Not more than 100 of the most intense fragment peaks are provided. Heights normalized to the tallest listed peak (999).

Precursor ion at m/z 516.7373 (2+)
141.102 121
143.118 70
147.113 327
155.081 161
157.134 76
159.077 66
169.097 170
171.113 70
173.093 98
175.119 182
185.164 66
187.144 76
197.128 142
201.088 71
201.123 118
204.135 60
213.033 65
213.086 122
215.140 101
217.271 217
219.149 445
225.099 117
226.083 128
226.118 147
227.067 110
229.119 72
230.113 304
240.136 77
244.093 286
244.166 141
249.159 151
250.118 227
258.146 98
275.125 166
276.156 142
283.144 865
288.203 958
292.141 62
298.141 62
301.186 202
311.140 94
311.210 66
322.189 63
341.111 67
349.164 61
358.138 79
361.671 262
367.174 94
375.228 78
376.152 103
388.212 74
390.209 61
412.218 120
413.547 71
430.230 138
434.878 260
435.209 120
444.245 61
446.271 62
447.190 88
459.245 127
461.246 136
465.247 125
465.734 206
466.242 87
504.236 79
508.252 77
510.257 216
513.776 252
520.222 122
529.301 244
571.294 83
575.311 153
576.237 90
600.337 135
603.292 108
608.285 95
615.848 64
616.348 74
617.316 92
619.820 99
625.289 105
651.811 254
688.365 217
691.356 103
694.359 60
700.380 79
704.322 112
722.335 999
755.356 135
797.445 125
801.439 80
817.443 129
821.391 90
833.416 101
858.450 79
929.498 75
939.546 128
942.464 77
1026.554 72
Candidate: YFPDYAEK [0.99]
Explained intensity: 24%
Backbone bonds with an ion: 6 of 7
Protein match: Omega-amidase NIT2 (NIT2, Q2T9R6)
Order taken from the database: Y5-A6
Labelled peaks: y1 (147.113), y2-H2O (258.146), y2 (276.156), a2 (283.144), b2 (311.140), y6++ (361.671), internal PDY (376.152), y7++ (435.209), internal PDYA (447.190), y4 (510.257), y5 (625.289), y6-H2O (704.322), y6 (722.335)

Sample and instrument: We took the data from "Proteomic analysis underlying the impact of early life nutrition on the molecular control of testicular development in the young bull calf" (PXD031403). Taxon: Bos taurus. Conditions of this sample: material: testes parenchyma. Peptides were generated by digestion with trypsin. Fragmentation by HCD; spectra measured on Q Exactive.